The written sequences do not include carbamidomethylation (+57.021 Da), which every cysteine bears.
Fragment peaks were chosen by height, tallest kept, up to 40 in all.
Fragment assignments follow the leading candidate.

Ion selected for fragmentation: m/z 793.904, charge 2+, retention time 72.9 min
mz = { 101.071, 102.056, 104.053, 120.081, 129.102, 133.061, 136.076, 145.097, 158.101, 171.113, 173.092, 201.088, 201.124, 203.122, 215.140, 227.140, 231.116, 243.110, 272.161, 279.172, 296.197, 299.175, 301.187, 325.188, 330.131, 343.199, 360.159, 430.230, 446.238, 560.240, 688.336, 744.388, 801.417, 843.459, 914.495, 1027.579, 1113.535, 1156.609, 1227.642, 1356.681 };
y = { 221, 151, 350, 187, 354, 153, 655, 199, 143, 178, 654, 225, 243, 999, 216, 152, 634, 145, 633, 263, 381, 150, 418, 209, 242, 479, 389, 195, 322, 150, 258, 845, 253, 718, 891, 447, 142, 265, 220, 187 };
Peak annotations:
y3 301.187
y4 430.230
y7 744.388
y8 843.459
y9 914.495
y10 1027.579
b2 231.116
b3 360.159
b5 560.240
y1-H2O 129.102
y2-NH3 227.140
a2 203.122
int AV 171.113
int EA-CO 173.092
int EA 201.088
int EAE 330.131
imm E 102.056
imm M 104.053
Possible identities:
1) MVEAELAVSNIEGPK [highly likely, 90%]
PTMs: none
Calculated mass: 1585.8022 Da
Intensity explained: 57%

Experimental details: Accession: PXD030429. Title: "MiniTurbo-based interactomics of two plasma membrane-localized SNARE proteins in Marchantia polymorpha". The sample material stems from Marchantia polymorpha. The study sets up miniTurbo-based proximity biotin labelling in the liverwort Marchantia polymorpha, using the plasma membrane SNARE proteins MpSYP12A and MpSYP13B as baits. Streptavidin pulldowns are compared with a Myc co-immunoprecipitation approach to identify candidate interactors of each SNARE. Digestion of the proteins employed trypsin. MS2 spectra: HCD, acquired on Q Exactive.